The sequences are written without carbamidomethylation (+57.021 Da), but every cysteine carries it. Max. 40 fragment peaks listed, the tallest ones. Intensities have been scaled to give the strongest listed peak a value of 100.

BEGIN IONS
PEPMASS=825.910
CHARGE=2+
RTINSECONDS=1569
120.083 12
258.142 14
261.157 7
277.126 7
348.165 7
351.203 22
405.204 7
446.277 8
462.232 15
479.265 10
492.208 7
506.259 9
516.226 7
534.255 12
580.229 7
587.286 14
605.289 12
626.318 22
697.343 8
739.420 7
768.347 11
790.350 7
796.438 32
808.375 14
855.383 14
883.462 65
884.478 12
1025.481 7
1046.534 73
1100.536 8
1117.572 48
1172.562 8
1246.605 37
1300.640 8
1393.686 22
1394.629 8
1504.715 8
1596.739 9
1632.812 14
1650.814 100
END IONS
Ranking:
#1 SGIFEAYSGIFQGFK (prob. 0.99)
Mods: none
Calculated monoisotopic mass: 1649.8090 Da
Bond coverage: 11 of 14
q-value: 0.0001
Measured neutral mass: 1649.805 Da
Order taken from the database: S1-I3, G13-F14
What each peak is:
precursor 1650.814
y9 1046.534
y8 883.462
y10 1117.572
y11 1246.605
y7 796.438
y3 351.203
y5 626.318
y12 1393.686
y4-NH3 462.232
b8 855.383
b3 258.142
b6-H2O 587.286
b5 534.255
imm F 120.083
b6 605.289
b7 768.347
y4 479.265
a5 506.259
b14 1504.715
y12^2+ 697.343
y10-NH3 1100.536
b11 1172.562
b12 1300.640
y6 739.420
b10 1025.481

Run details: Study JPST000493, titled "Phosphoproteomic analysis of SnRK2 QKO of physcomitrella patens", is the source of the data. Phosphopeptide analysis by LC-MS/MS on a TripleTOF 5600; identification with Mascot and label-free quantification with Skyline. Conditions of this sample: organism: Physcomitrella patens. Enzyme: trypsin. The instrument was TripleTOF 5600.